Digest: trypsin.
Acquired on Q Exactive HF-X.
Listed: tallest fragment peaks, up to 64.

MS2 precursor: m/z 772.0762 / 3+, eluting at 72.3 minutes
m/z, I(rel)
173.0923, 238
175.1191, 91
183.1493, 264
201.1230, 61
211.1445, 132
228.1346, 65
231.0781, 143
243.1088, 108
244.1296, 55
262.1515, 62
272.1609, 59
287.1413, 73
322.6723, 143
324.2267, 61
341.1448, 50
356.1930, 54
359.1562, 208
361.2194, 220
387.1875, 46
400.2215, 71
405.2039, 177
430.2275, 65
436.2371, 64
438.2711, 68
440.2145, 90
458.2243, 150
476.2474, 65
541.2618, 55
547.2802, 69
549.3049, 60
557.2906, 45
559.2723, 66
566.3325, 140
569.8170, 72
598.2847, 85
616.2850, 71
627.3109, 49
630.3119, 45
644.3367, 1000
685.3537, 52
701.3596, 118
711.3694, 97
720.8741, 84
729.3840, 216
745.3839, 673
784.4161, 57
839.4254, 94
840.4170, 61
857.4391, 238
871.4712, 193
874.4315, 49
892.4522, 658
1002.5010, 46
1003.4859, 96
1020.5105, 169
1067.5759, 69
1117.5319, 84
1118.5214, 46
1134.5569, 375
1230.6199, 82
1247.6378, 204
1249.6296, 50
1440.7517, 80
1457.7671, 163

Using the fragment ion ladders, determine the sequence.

The precursor at m/z 772.0762 with charge 3+ has a neutral mass of 2313.207 Da.

y series (read from the C-terminus; start 19.018, water plus a proton):
y1 175.1191: +156.1013 = R
y2 262.1515: +87.0324 = S
y3 361.2194: +99.0679 = V
y4 476.2474: +115.0280 = a mass that would fit D
y5 547.2802: +71.0328 = A
y6 644.3367: +97.0565 = P
y7 745.3839: +101.0472 = T
y8 892.4522: +147.0683 = F
y9 1020.5105: +128.0583 = Q
y10 1134.5569: +114.0464 = N
y11 1247.6378: +113.0809 = L/I
y13 1457.7671: +210.1293 = tentatively L/I + P, order unknown
Intact peptide (MH+) less the final y ion: 856.45 = a stretch that the mass alone does not identify

For the b series, read from the N-terminus and start from a proton (1.007):
b2 173.0923: +172.0850 = tentatively A + T, order unknown
b3 244.1296: +71.0373 = A
b4 359.1562: +115.0266 = D
b5 458.2243: +99.0681 = V
b6 559.2723: +101.0480 = T
b8 729.3840: +170.1117 = tentatively A + V, or G + L/I, order unknown
b9 857.4391: +128.0551 = Q
b11 1067.5759: +210.1368 = tentatively L/I + P, order unknown

These steps get as far as <172.0850>ADVT<170.1117>Q<210.1368>LNQFTPA<115.0280>VSR, leaving the gaps open. Any L could be I.

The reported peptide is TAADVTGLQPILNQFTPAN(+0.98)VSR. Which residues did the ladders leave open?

TA accounts for the 172.0850 gap (calc. 172.085).
GL accounts for the 170.1117 gap (calc. 170.106).
PI accounts for the 210.1368 gap (calc. 210.137).
N(+0.98) accounts for the 115.0280 gap (calc. 115.027).
The whole peptide comes to 2313.196 Da, against 2313.207 measured.

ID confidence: very high, 99%
Fragment assignments: y1 = 175.12, y2 = 262.15, y3 = 361.22, y4 = 476.25, y5 = 547.28, y6 = 644.34, y6²⁺ = 322.67, y7 = 745.38, y8 = 892.45, y9 = 1020.51, y10 = 1134.56, y11 = 1247.64, y13 = 1457.77, b2 = 173.09, b3 = 244.13, b4 = 359.16, b5 = 458.22, b6 = 559.27, b8 = 729.38, b9 = 857.44, b11 = 1067.58, y6-NH3 = 627.31, y9-H2O = 1002.50, y9-NH3 = 1003.49, y10-NH3 = 1117.53, y11-NH3 = 1230.62, y13-NH3 = 1440.75, y13-NH3²⁺ = 720.87, y14-H2O²⁺ = 784.42, b4-H2O = 341.14, b5-H2O = 440.21, b6-H2O = 541.26, b7-H2O = 598.28, b8-H2O = 711.37, b9-H2O = 839.43, b9-NH3 = 840.42, a5 = 430.23, internal PI-CO = 183.15, internal VT = 201.12, internal PI = 211.14, internal LN = 228.13, internal NQ = 243.11, internal TGL = 272.16, internal PIL = 324.23, internal LNQ = 356.19, internal ADVT = 387.19, internal TGLQ = 400.22, internal PILN = 438.27, internal PILNQ = 566.33